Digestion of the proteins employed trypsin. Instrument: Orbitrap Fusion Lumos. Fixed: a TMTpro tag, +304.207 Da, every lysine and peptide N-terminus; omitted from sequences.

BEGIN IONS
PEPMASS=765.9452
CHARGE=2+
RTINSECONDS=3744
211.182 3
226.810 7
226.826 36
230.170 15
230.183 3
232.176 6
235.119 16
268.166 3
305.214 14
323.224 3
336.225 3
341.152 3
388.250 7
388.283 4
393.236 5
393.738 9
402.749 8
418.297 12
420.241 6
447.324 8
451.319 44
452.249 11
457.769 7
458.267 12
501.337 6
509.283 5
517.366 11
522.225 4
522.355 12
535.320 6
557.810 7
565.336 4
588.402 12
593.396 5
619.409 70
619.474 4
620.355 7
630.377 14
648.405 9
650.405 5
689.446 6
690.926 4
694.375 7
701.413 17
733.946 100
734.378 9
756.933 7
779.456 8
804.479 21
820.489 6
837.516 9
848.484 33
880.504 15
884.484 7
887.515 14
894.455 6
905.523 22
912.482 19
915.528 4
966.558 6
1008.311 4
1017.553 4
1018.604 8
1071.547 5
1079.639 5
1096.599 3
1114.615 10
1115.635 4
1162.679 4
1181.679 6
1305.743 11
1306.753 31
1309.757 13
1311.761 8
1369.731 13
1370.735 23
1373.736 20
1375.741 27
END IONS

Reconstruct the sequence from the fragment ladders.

The precursor appears at m/z 765.9452 with charge 2+; its neutral mass is 1529.876 Da.

The y ions, taken from the C-terminus, build up from water plus a proton (19.018):
y1 451.319: +432.301 = K(+304.21)
y2 522.355: +71.036 = A
y3 619.409: +97.054 = P
y5 837.516: +218.107 = tentatively A + F, order unknown
y6 966.558: +129.042 = E
y7 1079.639: +113.081 = L/I
Difference between MH+ and the last y ion: 451.24 = M(+15.99) with the terminal +304.21

The b series goes from the N-terminus, and its starting value is a proton (1.007):
b1 452.249: +451.242 = M(+15.99) with the terminal +304.21
b2 565.336: +113.087 = L/I
b3 694.375: +129.039 = E
b5 912.482: +218.107 = tentatively A + F, order unknown
Going from the last b ion to the whole peptide (MH+ minus water): 600.39 = a stretch of undetermined residues

That gives M[Oxidation]LE{218.107}PAK; these steps do not settle the rest. Any L could be I.

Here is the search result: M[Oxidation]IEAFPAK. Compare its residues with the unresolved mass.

218.107 = AF (calculated 218.106)
The whole peptide comes to 1529.877 Da, against 1529.876 measured.

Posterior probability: 99%
Annotation: intact tag (305.214) | y1 (451.319) | b1 (452.249) | b2-CH4SO (501.337) | y2 (522.355) | b2 (565.336) | y3 (619.409) | b3-CH4SO (630.377) | b3 (694.375) | b4-CH4SO (701.413) | precursor-CH4SO++ (733.946) | precursor-H2O++ (756.933) | y5-NH3 (820.489) | y5 (837.516) | b5-CH4SO (848.484) | a5 (884.484) | b5 (912.482) | y6 (966.558) | y7 (1079.639)